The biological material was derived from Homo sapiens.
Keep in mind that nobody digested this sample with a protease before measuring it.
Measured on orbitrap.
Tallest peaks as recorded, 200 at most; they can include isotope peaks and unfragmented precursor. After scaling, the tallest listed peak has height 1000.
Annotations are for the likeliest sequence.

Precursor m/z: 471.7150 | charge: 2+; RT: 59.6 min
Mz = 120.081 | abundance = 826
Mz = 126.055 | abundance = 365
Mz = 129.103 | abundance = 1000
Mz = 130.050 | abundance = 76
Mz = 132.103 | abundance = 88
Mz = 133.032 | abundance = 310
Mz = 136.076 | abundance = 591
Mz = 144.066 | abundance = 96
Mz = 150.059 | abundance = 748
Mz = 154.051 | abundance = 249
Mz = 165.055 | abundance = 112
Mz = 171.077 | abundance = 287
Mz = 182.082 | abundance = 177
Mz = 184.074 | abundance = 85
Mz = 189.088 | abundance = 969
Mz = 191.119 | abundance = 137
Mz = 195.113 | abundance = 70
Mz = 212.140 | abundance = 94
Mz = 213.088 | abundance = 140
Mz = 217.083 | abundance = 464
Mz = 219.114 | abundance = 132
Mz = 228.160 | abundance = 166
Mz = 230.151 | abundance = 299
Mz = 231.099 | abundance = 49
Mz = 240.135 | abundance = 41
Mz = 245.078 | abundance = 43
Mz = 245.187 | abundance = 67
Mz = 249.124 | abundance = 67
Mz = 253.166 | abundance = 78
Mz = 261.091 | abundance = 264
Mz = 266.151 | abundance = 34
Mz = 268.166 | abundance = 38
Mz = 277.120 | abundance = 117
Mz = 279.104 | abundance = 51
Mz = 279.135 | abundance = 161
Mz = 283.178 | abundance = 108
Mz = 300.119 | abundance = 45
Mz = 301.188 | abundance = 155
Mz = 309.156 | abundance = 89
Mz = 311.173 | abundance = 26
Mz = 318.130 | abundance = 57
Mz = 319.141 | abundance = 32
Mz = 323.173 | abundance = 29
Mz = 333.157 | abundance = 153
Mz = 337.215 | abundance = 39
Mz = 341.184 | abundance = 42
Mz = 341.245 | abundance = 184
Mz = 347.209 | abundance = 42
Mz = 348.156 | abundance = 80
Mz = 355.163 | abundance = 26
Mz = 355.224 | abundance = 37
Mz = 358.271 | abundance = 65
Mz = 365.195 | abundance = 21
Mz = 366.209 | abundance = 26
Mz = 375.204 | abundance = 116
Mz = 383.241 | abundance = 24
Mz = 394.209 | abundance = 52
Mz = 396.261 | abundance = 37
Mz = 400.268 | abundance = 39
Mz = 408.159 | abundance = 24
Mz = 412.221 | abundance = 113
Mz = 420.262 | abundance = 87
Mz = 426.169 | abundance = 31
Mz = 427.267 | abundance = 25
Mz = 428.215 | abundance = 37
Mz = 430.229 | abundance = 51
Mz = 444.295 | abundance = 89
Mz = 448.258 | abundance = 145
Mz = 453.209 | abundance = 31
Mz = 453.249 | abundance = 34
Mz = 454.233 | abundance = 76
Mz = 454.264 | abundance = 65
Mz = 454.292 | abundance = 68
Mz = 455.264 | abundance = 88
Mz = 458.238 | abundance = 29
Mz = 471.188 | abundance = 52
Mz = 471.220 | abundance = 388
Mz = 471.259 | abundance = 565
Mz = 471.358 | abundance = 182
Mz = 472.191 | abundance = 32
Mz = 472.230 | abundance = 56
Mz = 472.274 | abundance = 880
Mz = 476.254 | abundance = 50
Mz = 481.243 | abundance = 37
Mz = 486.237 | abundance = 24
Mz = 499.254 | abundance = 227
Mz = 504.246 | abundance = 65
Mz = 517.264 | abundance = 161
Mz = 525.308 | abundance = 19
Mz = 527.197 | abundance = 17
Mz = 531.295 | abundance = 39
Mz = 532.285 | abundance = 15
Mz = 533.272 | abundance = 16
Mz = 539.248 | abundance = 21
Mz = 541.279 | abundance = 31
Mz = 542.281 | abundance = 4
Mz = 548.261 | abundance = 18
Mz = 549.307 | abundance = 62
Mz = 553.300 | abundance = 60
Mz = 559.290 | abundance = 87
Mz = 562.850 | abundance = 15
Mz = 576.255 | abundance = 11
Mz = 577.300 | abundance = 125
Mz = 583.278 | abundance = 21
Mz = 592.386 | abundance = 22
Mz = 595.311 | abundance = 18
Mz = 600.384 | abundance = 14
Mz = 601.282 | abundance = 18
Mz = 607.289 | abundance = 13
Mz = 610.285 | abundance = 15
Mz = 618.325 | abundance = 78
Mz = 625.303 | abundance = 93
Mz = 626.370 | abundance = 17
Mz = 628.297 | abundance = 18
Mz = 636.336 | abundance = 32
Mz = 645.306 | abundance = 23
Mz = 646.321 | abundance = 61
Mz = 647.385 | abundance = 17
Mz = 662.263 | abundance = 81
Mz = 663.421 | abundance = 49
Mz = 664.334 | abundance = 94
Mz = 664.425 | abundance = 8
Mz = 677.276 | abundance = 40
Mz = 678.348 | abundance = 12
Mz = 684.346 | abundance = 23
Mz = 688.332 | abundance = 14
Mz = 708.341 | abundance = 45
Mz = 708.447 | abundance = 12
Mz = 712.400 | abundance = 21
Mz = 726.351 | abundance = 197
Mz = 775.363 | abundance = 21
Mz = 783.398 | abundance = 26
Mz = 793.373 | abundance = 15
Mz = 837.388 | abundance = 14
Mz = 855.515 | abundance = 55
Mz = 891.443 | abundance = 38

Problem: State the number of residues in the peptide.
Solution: Residue count: 8.

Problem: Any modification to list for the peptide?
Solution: No modifications to list.

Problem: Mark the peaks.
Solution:
150.059  y1 +M
279.104  y2 +E
426.169  y3 +F
625.303  y5 +KA
726.351  y6 +T
217.083  b2 +SE
318.130  b3 +T
517.264  b5 +KA
664.334  b6 +F
793.373  b7 +E
261.091  y2-H2O
408.159  y3-H2O
607.289  y5-H2O
708.341  y6-H2O
355.163  y6-NH3++
837.388  y7-H2O
300.119  b3-H2O
428.215  b4-H2O
499.254  b5-H2O
646.321  b6-H2O
775.363  b7-H2O
189.088  a2
636.336  a6
283.178  int(TKA-H2O)
301.188  int(TKA)
347.209  int(KAF)
348.156  int(AFE)
430.229  int(ETKA)
448.258  int(TKAF)
476.254  int(KAFE)
120.081  immonium F

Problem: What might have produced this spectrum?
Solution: SETKAFEM, 0.98

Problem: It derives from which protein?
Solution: Phospholipid-transporting ATPase VD (ATP10D, Q9P241), residues 1410 to 1417.

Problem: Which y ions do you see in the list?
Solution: y1, y2, y3, y5 and y6.

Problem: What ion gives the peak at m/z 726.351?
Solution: m/z 726.351, ion y6, the last 6 residues (TKAFEM), charge 1+.

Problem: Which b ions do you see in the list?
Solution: b2, b3, b5, b6 and b7.